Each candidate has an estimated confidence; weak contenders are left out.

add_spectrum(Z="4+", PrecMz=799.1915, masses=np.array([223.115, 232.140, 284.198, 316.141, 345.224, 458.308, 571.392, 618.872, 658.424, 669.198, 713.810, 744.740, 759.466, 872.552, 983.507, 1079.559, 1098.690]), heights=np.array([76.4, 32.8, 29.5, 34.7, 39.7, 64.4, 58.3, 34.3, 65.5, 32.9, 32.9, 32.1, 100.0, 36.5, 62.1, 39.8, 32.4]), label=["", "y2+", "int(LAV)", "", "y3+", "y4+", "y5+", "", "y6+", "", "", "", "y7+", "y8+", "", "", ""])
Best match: RELTADGIEC(+57.02)TLAVNHLAPFLLTSLLLGR
Match probability: 0.90
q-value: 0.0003 | Protein: Glucose/ribitol dehydrogenase family protein (sdr-2, A0A060HLA4) | Measured neutral mass: 3192.737 Da

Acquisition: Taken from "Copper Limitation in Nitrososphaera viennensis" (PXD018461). The sample analysed here came from Nitrososphaera viennensis EN76. Sample details: strain: EN76; material: cells; treatment: copper limitation (TETA chelator); time: 13 days; extract: TRIzol protein extract. The peptides come from proteins digested with trypsin. Data acquired on Q Exactive Plus. Note that fragments of known charge are reported as if singly charged.